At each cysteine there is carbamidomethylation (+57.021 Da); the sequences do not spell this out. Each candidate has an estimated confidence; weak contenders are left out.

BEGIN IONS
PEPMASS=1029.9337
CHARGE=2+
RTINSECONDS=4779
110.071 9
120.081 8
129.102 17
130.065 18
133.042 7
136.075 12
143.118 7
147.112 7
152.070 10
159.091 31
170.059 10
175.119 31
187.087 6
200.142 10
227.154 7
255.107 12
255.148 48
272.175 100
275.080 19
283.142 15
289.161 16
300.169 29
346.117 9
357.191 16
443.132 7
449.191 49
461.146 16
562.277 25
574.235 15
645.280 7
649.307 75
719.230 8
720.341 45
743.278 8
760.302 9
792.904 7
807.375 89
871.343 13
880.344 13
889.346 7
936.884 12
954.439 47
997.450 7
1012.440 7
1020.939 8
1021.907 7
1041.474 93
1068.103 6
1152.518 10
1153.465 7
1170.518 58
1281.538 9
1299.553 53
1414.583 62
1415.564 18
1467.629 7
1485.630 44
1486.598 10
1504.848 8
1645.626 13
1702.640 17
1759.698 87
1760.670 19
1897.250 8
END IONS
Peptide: WLGGCADEESFSASLCNR, confident
PTMs: only the fixed ones
Formula: C85H127N25O31S2
Calculated monoisotopic mass: 2057.8571 Da
Matched intensity: 76%
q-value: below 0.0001
Order not fixed by the main ion series: G4-C5
Peak identities: 120.081 = F immonium, 133.042 = C(cam) immonium, 159.091 = W immonium, 175.119 = y1, 272.175 = a2, 275.080 = CN internal, 289.161 = y2, 300.169 = b2, 346.117 = GGCA internal, 357.191 = b3, 449.191 = y3, 461.146 = DEES internal, 562.277 = y4, 574.235 = b5, 645.280 = b6, 649.307 = y5, 720.341 = y6, 760.302 = b7, 807.375 = y7, 871.343 = b8-H2O, 880.344 = y16(2+), 889.346 = b8, 936.884 = y17(2+), 954.439 = y8, 1020.939 = precursor-H2O(2+), 1041.474 = y9, 1152.518 = y10-H2O, 1170.518 = y10, 1281.538 = y11-H2O, 1299.553 = y11, 1414.583 = y12, 1467.629 = y13-H2O, 1485.630 = y13, 1759.698 = y16

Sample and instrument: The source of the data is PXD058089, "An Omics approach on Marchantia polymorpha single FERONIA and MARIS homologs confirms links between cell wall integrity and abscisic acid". Taxon: Marchantia polymorpha. Recorded for this sample: run type: fraction series; material: thallus with rhizoids; pooled conditions: Tak-1, Tak-2, Mpfer-1, Mpmri-1; extract: strong cation exchange fractionation; fraction: SCX fraction 8. The peptides come from proteins digested with trypsin. Instrument: Q Exactive Plus; fragmentation: HCD.